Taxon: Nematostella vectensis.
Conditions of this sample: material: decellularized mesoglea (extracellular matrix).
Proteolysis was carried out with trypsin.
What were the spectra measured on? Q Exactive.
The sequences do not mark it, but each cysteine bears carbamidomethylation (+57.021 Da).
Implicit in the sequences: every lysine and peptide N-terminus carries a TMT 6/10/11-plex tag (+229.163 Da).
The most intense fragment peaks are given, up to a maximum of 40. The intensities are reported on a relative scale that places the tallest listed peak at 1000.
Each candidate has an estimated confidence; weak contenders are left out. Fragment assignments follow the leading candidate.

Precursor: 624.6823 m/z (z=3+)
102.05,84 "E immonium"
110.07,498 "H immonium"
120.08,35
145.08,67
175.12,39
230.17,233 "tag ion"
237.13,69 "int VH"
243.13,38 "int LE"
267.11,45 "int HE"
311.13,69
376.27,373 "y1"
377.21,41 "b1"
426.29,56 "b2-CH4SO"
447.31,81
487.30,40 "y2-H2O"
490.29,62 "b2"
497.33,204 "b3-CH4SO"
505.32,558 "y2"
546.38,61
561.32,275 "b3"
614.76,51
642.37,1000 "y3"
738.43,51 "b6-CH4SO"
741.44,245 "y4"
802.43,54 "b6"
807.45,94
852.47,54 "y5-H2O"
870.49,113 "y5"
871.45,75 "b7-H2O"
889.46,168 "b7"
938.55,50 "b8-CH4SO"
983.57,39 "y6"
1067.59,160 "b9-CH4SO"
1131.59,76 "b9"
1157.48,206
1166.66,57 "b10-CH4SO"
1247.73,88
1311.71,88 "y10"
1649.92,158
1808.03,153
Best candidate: M[+15.9949]LAPSGSLEVHEK, probability 99%
Mods: oxidation on M1; Elemental formula: C76[13C]8H140N18[15N]2O25S; Error: +1.2 ppm; Intensity explained: 81%; Cleavages seen: 10 of 12; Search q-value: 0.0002; Residues whose order the peaks leave open: P4-G6